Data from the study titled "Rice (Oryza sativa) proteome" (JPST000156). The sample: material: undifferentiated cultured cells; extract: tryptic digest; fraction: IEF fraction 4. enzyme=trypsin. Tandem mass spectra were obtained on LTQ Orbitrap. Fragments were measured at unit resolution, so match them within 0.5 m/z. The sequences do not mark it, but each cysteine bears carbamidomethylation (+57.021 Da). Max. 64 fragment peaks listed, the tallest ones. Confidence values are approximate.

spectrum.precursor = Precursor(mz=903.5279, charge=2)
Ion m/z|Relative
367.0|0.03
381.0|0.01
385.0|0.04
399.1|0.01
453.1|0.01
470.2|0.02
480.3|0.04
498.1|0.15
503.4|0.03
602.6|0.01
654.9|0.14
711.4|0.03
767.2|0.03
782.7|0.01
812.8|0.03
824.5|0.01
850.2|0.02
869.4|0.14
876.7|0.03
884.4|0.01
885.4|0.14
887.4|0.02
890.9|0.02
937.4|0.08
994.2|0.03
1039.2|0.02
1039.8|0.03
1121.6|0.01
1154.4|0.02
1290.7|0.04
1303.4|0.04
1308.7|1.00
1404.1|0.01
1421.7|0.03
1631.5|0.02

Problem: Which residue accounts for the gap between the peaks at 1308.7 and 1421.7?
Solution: Gap: 113.0 | Match: leucine or isoleucine (L/I) | Residue mass: 113.1

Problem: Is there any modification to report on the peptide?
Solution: No, none to report.

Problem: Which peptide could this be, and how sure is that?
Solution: AVTLIPGDGIGPLVTGAVR (99%)

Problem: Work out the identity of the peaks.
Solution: b4-H2O at 367.0; b5-H2O at 480.3; b5 at 498.1; y5 at 503.4; y14^2 at 654.9; y15^2 at 711.4; b8 at 767.2; y9 at 869.4; b10 at 937.4; b11 at 994.2; y14-H2O at 1290.7; b14 at 1303.4; y14 at 1308.7; y15 at 1421.7